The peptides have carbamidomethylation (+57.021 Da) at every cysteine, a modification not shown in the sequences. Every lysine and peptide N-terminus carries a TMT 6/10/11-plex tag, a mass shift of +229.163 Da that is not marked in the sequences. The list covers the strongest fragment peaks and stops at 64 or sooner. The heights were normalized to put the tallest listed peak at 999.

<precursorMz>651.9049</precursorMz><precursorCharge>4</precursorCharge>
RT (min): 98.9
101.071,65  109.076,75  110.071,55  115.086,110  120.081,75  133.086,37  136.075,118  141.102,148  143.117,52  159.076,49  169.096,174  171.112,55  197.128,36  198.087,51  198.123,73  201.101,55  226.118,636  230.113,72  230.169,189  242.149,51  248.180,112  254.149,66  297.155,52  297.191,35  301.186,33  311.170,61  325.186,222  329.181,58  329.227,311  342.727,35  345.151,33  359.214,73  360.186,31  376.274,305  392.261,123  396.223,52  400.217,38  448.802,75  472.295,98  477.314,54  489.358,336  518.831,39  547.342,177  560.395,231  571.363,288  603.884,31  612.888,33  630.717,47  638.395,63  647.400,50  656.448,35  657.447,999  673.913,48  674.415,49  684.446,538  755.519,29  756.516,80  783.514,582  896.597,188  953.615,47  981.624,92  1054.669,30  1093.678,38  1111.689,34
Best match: ELVLVIGTGISAAVAPQVPALK
Match probability: 0.99
Other candidates: none close
Formula: C115[13C]8H212N26[15N]2O32
Theoretical neutral mass: 2603.6032 Da
Explained intensity: 78%
Cleavages seen: 16 of 21
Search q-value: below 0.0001
Source protein: Protein FAM118B (Fam118b, Q8C569)
Order not shown by the fragments: I10-S11, A12-A15, P16-Q17
Fragment ions:
* 376.274 = y1
* 489.358 = y2
* 560.395 = y3
* 657.447 = y4
* 329.227 = y4²⁺
* 756.516 = y5
* 981.624 = y7
* 647.400 = y11²⁺
* 359.214 = b1
* 472.295 = b2
* 571.363 = b3
* 684.446 = b4
* 783.514 = b5
* 896.597 = b6
* 953.615 = b7
* 1054.669 = b8
* 1111.689 = b9
* 1093.678 = b9-H2O
* 656.448 = a4
* 755.519 = a5
* 141.102 = AP-CO internal
* 143.117 = IG-CO internal
* 159.076 = GT internal
* 169.096 = AP internal
* 171.112 = IG internal
* 197.128 = VP internal
* 198.123 = PQ-CO internal
* 226.118 = PQ internal
* 230.113 = SAA internal
* 242.149 = AAV internal
* 297.155 = APQ internal
* 325.186 = PQV internal
* 329.181 = IGTG internal
* 396.223 = VAPQ internal
* 101.071 = immonium Q
* 230.169 = tag ion

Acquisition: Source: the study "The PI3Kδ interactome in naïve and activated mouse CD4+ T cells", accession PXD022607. Sample origin: Mus musculus. The sample: material: CD4+ T cell blasts; extract: streptavidin affinity purification; mixed: p110δ-AviTag vs control pull-down, unstimulated vs TCR-stimulated. Peptides were produced with trypsin as the protease. Setup: Q Exactive Plus, HCD.